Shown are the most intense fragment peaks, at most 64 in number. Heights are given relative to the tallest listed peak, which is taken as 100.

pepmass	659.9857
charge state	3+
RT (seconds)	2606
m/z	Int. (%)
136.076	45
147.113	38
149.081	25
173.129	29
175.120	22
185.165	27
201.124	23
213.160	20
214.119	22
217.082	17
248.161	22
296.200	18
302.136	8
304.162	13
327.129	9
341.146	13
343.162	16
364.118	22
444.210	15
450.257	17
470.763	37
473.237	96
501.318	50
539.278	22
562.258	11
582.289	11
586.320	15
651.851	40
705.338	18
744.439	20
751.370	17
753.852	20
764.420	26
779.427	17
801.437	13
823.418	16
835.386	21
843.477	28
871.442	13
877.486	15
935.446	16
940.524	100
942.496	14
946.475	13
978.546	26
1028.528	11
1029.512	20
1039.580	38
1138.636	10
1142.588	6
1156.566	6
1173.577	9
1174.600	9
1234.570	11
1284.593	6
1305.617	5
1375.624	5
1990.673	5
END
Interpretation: TDM(ox)LSLQNEESKIPNDK (possible, 50%); else TDM(ox)LSIQNEESKIPNDK (possible, 50%)
Neutral mass: 1976.935 Da
Assigned peaks (top candidate):
147.113: y1
217.082: b2
364.118: b3
473.237: y4
586.320: y5
1173.577: y10

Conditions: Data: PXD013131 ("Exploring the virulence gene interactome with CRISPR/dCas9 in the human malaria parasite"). This sample is of Plasmodium falciparum 3D7 origin. Sample conditions: strain: 3D7. Protein cleavage by trypsin. MS2 spectra: HCD, acquired on Q Exactive HF-X.